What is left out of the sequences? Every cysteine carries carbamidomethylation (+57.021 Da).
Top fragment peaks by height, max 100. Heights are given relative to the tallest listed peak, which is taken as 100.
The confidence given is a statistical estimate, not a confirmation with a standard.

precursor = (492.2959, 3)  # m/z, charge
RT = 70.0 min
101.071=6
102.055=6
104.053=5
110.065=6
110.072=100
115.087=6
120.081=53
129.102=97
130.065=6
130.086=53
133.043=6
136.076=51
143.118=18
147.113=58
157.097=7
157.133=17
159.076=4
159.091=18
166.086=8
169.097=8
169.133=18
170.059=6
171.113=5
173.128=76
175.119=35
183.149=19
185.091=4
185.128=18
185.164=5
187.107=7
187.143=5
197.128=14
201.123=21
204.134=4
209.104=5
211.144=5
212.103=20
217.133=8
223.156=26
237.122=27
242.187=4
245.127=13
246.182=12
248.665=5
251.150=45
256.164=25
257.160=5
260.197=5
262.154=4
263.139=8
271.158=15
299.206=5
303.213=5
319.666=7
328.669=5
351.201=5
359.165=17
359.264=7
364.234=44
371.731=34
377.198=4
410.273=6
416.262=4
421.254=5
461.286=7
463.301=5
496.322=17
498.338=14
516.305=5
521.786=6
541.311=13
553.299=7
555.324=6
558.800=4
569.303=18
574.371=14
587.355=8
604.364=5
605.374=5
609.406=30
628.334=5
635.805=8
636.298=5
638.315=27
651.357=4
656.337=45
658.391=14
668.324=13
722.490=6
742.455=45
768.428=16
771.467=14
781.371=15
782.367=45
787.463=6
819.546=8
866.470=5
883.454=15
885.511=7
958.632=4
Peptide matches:
1. DSRPLSPILHIVK, 99%
Theoretical neutral mass: 1473.8667 Da | Mass error: -0.6 ppm | Bond coverage: 9 of 12 | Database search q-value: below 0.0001 | Source protein: Protein transport protein Sec24B (SEC24B, O95487) | Position in protein: 1219-1231 | Organism: Homo sapiens | Residues whose order the peaks leave open: D1-R3, P4-L5
Labelled peaks:
147.11	y1
246.18	y2
359.26	y3
496.32	y4
248.67	y4++
609.41	y5
722.49	y6
819.55	y7
410.27	y7++
359.17	b3
569.30	b5
656.34	b6
328.67	b6++
377.20	b7++
866.47	b8
129.10	y1-H2O
130.09	y1-NH3
638.32	b6-H2O
319.67	b6-H2O++
541.31	a5
364.23	internal-ILH
461.29	internal-PILH
463.30	internal-LHIV
574.37	internal-PILHI
110.07	Imm-H

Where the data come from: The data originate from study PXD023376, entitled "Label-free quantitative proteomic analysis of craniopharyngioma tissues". The sample was obtained from Homo sapiens. Sample details: material: tumor tissue; clinical group: adamantinomatous craniopharyngioma. The protease used was trypsin. Instrument: Q Exactive Plus (fragmentation by HCD).